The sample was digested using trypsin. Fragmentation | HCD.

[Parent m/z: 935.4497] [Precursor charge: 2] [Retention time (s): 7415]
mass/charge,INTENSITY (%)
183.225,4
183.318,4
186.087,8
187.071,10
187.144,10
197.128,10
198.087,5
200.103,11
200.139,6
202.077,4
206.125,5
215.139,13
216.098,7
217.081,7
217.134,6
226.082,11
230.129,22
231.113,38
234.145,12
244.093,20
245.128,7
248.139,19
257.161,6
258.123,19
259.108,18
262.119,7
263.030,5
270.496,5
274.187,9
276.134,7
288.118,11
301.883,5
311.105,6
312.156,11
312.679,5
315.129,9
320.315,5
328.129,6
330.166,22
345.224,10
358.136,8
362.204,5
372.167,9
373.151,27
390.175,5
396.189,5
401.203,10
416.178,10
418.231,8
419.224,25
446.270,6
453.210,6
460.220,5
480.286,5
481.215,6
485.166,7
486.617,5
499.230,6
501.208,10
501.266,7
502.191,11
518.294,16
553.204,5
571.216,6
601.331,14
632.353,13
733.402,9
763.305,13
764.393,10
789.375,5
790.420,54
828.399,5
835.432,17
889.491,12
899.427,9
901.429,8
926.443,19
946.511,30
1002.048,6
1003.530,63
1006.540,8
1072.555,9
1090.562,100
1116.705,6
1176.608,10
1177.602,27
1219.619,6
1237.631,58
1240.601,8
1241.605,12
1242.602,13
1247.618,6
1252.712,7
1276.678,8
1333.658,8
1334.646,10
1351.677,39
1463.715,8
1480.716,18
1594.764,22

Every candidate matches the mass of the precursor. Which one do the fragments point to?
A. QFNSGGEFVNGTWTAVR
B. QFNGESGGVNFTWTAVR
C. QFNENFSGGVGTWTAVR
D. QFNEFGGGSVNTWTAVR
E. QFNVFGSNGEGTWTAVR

C (QFNENFSGGVGTWTAVR).

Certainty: confident, 99%
Peak assignments: 274.187 y_2; 345.224 y_3; 446.270 y_4; 632.353 y_5; 733.402 y_6; 790.420 y_7; 889.491 y_8; 946.511 y_9; 1003.530 y_10; 1090.562 y_11; 1237.631 y_12; 1351.677 y_13; 1480.716 y_14; 1594.764 y_15; 276.134 b_2; 390.175 b_3; 257.161 y_2-17; 1072.555 y_11-18; 1219.619 y_12-18; 1333.658 y_13-18; 1334.646 y_13-17; 789.375 y_15-17^2; 258.123 b_2-18; 259.108 b_2-17; 372.167 b_3-18; 373.151 b_3-17; 501.208 b_4-18; 502.191 b_4-17; 763.305 b_6-17; 248.139 a_2; 926.443 p-18^2; 216.098 internal NE-28; 226.082 internal NE-18; 244.093 internal NE; 262.119 internal FN; 358.136 internal NEN; 460.220 internal TWTA